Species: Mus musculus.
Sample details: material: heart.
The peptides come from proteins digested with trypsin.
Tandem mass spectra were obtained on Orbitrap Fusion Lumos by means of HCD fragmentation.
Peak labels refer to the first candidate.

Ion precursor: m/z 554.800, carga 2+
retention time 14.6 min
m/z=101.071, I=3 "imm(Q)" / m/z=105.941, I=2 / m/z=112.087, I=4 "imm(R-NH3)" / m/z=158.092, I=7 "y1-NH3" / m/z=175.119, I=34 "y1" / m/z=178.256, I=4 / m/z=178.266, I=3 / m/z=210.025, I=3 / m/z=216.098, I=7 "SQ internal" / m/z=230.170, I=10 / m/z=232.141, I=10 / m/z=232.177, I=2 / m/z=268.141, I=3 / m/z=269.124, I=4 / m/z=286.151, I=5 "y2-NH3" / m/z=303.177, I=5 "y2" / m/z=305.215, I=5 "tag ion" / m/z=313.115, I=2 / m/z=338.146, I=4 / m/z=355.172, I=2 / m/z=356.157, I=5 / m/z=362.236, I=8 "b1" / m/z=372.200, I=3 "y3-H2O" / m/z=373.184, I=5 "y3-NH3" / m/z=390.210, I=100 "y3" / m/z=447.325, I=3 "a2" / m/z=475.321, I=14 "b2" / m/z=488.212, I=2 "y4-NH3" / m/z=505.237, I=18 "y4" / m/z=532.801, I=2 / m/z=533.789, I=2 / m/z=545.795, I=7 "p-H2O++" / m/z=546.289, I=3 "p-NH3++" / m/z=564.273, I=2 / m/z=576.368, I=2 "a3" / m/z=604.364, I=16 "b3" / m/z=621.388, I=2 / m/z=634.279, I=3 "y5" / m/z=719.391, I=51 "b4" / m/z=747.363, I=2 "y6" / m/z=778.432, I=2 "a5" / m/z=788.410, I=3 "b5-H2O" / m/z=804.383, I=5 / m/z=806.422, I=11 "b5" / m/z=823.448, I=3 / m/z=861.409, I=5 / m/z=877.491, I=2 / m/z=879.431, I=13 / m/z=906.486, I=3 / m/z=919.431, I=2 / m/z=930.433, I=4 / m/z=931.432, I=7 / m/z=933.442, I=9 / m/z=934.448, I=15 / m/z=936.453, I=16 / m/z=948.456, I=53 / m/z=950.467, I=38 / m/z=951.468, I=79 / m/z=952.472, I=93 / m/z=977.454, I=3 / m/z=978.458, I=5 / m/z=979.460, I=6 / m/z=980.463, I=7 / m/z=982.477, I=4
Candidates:
- [+304.2071]-GLEDSQR [firm]
Chemical formula: C39[13C]7H78N12[15N]2O17; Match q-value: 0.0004; Neutral mass: 1107.585 Da; Order taken from the database: none